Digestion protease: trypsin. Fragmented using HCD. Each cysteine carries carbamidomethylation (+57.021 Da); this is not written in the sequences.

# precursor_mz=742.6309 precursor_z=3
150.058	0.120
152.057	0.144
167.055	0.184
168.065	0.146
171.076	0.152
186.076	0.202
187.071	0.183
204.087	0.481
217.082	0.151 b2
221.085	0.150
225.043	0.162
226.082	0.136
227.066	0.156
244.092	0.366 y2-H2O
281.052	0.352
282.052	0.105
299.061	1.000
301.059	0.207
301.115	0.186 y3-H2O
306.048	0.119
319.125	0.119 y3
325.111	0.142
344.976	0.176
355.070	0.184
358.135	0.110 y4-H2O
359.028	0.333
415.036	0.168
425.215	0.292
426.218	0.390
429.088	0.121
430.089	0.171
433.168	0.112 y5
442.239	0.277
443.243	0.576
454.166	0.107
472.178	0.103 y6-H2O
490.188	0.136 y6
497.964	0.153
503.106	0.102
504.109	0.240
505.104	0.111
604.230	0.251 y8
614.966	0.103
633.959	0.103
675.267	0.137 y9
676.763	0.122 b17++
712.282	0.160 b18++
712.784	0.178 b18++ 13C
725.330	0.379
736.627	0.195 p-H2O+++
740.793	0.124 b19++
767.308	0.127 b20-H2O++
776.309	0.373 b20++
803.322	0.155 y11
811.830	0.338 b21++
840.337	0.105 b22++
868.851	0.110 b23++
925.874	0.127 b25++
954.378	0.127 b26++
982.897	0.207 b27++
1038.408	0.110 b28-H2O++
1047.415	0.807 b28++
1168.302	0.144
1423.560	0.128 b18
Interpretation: TDNAGDQHGGGGGGGGGAGAAGGGGGGEN (90%)
Theoretical neutral mass: 2224.8714 Da
Precursor error: -0.2 ppm
Intensity explained: 38%
Neutral mass: 2224.871 Da